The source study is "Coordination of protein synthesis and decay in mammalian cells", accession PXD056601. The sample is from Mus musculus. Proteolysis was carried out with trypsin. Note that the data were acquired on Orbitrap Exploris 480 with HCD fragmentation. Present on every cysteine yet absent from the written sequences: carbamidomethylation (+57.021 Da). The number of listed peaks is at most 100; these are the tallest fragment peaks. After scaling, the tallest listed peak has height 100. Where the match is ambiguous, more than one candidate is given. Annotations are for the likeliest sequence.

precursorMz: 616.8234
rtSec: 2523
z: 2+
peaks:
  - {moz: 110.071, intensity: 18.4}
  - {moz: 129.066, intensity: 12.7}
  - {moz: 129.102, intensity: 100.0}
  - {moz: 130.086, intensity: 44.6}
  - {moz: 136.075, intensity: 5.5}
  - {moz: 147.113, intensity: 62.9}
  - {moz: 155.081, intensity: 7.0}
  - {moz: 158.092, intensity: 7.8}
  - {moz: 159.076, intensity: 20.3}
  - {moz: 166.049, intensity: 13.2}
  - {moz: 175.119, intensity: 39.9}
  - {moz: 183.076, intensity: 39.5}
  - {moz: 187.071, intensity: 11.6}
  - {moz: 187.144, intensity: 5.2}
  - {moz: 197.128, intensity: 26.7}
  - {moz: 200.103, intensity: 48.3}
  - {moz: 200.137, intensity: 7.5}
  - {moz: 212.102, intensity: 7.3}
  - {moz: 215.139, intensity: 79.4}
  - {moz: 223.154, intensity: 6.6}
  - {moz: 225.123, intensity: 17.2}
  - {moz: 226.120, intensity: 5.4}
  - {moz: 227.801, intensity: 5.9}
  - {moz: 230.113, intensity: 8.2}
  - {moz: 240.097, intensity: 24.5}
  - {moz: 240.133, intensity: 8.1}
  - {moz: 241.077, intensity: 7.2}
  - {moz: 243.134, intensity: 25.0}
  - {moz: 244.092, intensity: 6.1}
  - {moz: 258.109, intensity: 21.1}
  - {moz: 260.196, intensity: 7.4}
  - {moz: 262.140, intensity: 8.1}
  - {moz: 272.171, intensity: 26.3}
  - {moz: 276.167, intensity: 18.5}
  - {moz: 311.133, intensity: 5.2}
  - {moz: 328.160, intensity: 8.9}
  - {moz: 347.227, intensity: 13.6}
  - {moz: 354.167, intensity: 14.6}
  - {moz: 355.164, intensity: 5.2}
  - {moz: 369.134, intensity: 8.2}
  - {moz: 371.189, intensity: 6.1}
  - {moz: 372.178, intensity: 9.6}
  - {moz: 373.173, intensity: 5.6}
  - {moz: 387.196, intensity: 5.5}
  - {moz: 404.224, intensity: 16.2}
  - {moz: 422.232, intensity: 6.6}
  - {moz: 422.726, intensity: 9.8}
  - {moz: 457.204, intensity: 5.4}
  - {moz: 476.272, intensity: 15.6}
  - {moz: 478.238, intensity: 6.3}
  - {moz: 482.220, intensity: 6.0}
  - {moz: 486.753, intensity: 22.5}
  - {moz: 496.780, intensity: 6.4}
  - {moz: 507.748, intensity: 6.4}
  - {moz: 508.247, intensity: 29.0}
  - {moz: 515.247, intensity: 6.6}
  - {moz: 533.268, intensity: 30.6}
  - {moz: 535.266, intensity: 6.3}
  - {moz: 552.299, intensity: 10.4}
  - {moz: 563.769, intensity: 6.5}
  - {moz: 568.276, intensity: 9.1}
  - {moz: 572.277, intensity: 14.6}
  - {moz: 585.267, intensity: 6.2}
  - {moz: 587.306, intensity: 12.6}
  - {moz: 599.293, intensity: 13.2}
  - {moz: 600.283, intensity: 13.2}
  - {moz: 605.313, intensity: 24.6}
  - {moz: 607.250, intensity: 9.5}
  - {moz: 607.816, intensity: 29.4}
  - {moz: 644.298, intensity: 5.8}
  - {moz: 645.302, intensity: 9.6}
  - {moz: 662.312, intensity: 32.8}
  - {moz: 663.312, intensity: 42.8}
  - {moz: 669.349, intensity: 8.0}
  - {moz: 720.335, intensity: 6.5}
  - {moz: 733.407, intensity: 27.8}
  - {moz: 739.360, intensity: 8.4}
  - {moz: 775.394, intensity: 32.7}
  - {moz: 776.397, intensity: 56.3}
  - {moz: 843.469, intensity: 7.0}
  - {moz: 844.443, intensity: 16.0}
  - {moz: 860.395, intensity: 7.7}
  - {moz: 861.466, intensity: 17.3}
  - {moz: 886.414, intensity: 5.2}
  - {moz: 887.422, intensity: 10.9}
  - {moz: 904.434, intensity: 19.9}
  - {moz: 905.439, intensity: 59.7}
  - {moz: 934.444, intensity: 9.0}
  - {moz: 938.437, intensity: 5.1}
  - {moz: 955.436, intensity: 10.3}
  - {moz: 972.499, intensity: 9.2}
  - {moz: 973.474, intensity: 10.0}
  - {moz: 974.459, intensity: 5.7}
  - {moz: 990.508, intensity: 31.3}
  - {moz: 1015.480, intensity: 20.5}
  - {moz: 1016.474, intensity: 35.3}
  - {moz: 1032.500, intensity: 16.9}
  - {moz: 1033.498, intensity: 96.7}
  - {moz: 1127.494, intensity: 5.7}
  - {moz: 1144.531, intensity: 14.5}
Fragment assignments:
m/z 147.113: y1 +K
m/z 260.196: y2 +I
m/z 347.227: y3 +S
m/z 476.272: y4 +E
m/z 605.313: y5 +E
m/z 733.407: y6 +K
m/z 861.466: y7 +Q
m/z 990.508: y8 +E
m/z 552.299: y9^2 +L
m/z 243.134: b2 +EL
m/z 372.178: b3 +E
m/z 886.414: b7
m/z 129.102: y1-18
m/z 130.086: y1-17
m/z 587.306: y5-18
m/z 844.443: y7-17
m/z 422.232: y7-18^2
m/z 422.726: y7-17^2
m/z 972.499: y8-18
m/z 973.474: y8-17
m/z 486.753: y8-18^2
m/z 225.123: b2-18
m/z 354.167: b3-18
m/z 482.220: b4-18
m/z 739.360: b6-18
m/z 955.436: b8-18
m/z 215.139: a2
m/z 607.816: precursor-18^2
m/z 371.189: internal LEQ
m/z 515.247: internal EQKE
Suggested sequence: ELEQKEESIK
Certainty: very high
Not ruled out: none in contention
Mods: none | Monoisotopic mass: 1231.6296 Da | Protein's organism: Mus musculus | Order not fixed by the main ion series: none
Further peaks fit a co-eluting peptide: AQQELEEQTR, charge 2, m/z 616.30; its peaks: y1 175.119, b2 200.103, y2 276.167, b3 328.160, y3 404.224, b4 457.204, y4 533.268, y5 662.312, y6 775.394, y7 904.434, y8 1032.500